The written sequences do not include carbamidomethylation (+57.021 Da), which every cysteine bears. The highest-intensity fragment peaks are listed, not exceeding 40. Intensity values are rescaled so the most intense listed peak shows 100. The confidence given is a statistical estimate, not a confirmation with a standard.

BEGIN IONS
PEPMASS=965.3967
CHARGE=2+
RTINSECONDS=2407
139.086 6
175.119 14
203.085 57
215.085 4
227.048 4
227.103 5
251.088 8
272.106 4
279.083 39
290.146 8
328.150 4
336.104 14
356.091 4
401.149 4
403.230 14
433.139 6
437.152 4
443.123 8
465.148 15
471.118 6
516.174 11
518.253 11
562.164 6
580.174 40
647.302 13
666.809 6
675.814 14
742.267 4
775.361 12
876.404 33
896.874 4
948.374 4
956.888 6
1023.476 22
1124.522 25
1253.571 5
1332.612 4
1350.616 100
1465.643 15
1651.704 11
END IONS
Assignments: y1 = 175.119, y2 = 290.146, y3 = 403.230, y4 = 518.253, y5 = 647.302, y6 = 775.361, y7 = 876.404, y8 = 1023.476, y9 = 1124.522, y10 = 1253.571, y11 = 1350.616, y11(2+) = 675.814, y12 = 1465.643, y14 = 1651.704, b2 = 279.083, b3 = 336.104, b4 = 465.148, b5 = 580.174, y11-H2O = 1332.612, y11-H2O(2+) = 666.809, b2-CH4SO = 215.085, b3-CH4SO = 272.106, b4-CH4SO = 401.149, b5-CH4SO = 516.174, b5-H2O = 562.164, b7-CH4SO = 742.267, a2 = 251.088, a4 = 437.152, prec-NH3(2+) = 956.888, int. PE = 227.103, int. PET = 328.150, int. MGED = 433.139
ID: M[Oxidation]MGEDPETFTQEDIDR
Probability correct: 80%
Close rivals: MM[Oxidation]GEDPETFTQEDIDR [20%]
Same sequence; the site is what is uncertain.
From protein: Small ribosomal subunit protein uS9m (MRPS9, P82933) | Neutral mass: 1928.779 Da

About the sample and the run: The sample was prepared from Homo sapiens. Fragmentation technique: HCD.